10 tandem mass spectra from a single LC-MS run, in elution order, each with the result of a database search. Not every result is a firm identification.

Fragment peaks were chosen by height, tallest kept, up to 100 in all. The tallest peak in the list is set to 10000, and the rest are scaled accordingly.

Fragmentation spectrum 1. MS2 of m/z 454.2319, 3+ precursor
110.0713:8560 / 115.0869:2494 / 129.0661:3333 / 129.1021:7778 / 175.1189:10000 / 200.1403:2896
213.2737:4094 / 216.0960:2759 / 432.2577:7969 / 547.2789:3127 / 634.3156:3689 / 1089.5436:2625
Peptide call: AGAVSGAAAASDSAVR (prob. 0.90)
Peak labels: b2 = 129.0661, y1 = 175.1189, int. SGA = 216.0960, y4 = 432.2577, y5 = 547.2789, y6 = 634.3156

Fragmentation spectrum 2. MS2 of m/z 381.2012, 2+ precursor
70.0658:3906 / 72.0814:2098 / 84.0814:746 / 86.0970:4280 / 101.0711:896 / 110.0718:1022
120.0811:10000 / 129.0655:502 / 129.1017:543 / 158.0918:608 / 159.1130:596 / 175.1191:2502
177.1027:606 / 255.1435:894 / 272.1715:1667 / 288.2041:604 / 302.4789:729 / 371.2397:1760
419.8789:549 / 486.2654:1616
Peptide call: AGFDVPR (prob. 0.99)
Peak labels: imm(P) = 70.0658, imm(V) = 72.0814, a2 = 101.0711, imm(F) = 120.0811, b2 = 129.0655, y1-NH3 = 158.0918, y1 = 175.1191, y2-NH3 = 255.1435, y2 = 272.1715, y3 = 371.2397, y4 = 486.2654

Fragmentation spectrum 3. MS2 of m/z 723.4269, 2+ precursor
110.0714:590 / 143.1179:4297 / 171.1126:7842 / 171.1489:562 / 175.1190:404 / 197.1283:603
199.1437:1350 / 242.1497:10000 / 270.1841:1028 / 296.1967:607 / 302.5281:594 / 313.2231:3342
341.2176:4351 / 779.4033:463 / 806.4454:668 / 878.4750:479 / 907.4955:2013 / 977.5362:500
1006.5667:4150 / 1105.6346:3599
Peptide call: VAAVVVTFNRLEK (prob. 0.99)
Peak labels: a2 = 143.1179, b2 = 171.1126, int. VV-CO = 171.1489, int. VV = 199.1437, b3 = 242.1497, a4 = 313.2231, b4 = 341.2176, y6 = 806.4454, y7 = 907.4955, y8 = 1006.5667, y9 = 1105.6346

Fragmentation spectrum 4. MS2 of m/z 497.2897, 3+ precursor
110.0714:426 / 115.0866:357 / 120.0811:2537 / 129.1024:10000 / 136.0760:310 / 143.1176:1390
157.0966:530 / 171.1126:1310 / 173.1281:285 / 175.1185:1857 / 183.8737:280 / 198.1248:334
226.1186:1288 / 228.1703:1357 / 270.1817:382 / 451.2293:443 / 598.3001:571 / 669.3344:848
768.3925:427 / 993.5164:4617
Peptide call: VGIVKPQVAFFER (prob. 0.99)
Peak labels: imm(F) = 120.0811, a2 = 129.1024, int. GI-CO = 143.1176, b2 = 157.0966, int. GI = 171.1126, y1 = 175.1185, y3++ = 226.1186, int. VK = 228.1703, b3 = 270.1817, y3 = 451.2293, y4 = 598.3001, y5 = 669.3344, y6 = 768.3925, y8 = 993.5164

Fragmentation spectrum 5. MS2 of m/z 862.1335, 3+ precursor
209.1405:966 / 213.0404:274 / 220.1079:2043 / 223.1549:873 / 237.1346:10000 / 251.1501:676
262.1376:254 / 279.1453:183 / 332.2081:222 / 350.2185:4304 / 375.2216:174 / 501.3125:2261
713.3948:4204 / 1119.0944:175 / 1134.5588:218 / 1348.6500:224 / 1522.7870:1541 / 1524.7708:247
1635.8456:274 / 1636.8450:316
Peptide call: VHLPDVTSRPVAVVGTGADPDAAALR (prob. 0.60)
Peak labels: a2 = 209.1405, int. HL-CO = 223.1549, b2 = 237.1346, int. HL = 251.1501, b3-H2O = 332.2081, b3 = 350.2185, y5 = 501.3125, y7 = 713.3948

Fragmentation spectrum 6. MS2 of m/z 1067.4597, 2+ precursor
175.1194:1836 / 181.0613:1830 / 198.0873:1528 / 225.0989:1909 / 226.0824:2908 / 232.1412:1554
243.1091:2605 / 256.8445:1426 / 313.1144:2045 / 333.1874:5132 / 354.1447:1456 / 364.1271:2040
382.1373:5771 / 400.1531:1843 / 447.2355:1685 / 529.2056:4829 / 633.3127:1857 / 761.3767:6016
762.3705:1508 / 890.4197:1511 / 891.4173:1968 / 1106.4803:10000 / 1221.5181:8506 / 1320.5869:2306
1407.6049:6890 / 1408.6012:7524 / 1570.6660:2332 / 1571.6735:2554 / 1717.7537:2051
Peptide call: QNSSFYSVDSEEGAWNTGR (prob. 0.99)
Peak labels: y1 = 175.1194, b2-H2O = 225.0989, b2-NH3 = 226.0824, y2 = 232.1412, b2 = 243.1091, b3-NH3 = 313.1144, y3 = 333.1874, b4-NH3 = 400.1531, y4 = 447.2355, y5 = 633.3127, y7 = 761.3767, y8 = 890.4197, y10 = 1106.4803, y11 = 1221.5181, y12 = 1320.5869, y13 = 1407.6049, y13 isotope = 1408.6012, y14 = 1570.6660, y14 isotope = 1571.6735, y15 = 1717.7537

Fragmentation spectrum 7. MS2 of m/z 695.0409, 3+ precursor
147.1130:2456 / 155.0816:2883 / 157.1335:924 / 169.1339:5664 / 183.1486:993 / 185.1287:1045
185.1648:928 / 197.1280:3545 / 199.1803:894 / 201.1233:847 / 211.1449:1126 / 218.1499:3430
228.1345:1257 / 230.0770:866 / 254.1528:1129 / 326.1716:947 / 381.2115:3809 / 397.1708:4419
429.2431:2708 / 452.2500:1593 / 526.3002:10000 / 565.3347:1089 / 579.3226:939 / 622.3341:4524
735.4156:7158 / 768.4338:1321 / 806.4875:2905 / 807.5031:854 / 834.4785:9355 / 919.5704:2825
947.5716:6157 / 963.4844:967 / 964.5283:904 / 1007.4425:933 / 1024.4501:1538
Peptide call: VGPPSDPLAEVGPVIEPPQGK (prob. 0.90)
Peak labels: y1 = 147.1130, b3 = 254.1528, int. DPL = 326.1716, int. PPSD = 397.1708, y4 = 429.2431, y5 = 526.3002, y7 = 768.4338, b10 = 963.4844, y9 = 964.5283
Probably co-isolated: GVPRPDLVLLNDDDLAYAK, charge 3, m/z 695.37; its peaks: y2 = 218.1499, y3 = 381.2115, y4 = 452.2500, y5 = 565.3347, b6 = 622.3341, b7 = 735.4156, b9 = 947.5716

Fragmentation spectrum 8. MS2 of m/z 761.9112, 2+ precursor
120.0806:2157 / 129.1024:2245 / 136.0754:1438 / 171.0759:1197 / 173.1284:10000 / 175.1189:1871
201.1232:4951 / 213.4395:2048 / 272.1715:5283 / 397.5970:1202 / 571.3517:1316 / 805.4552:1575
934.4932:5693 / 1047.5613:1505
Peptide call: SLTSSIESFSVIPR (prob. 0.90)
Peak labels: imm(F) = 120.0806, a2 = 173.1284, y1 = 175.1189, b2 = 201.1232, y2 = 272.1715, y5 = 571.3517, y7 = 805.4552, y8 = 934.4932

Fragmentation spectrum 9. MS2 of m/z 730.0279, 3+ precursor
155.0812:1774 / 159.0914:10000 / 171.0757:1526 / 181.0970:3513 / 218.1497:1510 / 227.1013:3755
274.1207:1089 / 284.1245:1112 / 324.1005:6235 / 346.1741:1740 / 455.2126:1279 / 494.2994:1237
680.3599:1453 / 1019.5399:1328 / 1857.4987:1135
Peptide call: YC[+57.0215]LITSWTSGPELDAYIAK (prob. 0.90)
Peak labels: int. GP = 155.0812, imm(W) = 159.0914, y2 = 218.1497, int. PE = 227.1013, int. C[+57.0215]L = 274.1207, int. GPE = 284.1245, b2 = 324.1005, int. PELD = 455.2126, y4 = 494.2994, y6 = 680.3599, y9 = 1019.5399

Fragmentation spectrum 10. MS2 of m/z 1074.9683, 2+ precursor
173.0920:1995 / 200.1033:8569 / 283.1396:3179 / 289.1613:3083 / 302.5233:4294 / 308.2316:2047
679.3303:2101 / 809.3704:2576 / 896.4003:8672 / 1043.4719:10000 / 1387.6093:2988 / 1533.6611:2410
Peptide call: AQTAEDFDDIFSMFNQGGR (prob. 0.90)
Peak labels: int. TA = 173.0920, b2 = 200.1033, b3-H2O = 283.1396, y3 = 289.1613, y7 = 809.3704, y8 = 896.4003, y9 = 1043.4719, y13 = 1533.6611

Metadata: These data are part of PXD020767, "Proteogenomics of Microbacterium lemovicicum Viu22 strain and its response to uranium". organism=Microbacterium sp. LEw-1055. Shotgun proteomics of the bacterium Microbacterium lemovicicum Viu22 exposed to 10 µM uranyl nitrate versus an untreated control, sampled at 30 min, 4 h and 24 h. Proteins were identified against a database derived from the strain's complete genome. Conditions of this sample: strain: Viu22. Proteins were subjected to digestion with trypsin. Note that the instrument was Q Exactive HF.